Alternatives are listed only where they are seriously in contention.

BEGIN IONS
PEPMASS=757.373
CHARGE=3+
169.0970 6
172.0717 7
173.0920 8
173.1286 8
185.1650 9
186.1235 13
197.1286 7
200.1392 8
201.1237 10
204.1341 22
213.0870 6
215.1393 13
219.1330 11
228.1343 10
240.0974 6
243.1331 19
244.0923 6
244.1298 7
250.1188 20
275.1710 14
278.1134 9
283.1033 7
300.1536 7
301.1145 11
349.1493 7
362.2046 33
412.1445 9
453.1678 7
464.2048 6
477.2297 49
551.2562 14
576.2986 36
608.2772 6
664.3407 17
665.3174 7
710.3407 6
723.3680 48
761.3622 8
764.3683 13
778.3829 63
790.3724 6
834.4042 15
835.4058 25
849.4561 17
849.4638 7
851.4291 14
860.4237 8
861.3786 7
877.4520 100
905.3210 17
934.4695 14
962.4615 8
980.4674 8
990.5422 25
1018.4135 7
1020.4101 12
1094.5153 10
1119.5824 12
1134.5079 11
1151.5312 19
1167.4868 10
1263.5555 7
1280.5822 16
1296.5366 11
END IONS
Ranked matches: unknown

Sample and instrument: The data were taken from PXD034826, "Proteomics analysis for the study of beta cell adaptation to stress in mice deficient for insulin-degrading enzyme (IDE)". The sample comes from Mus musculus. Conditions of this sample: strain: NOD; material: pancreatic islets. The protein sample was treated with trypsin for digestion. Data acquired on timsTOF. Fragments with a clear isotope pattern were recalculated as singly charged ions.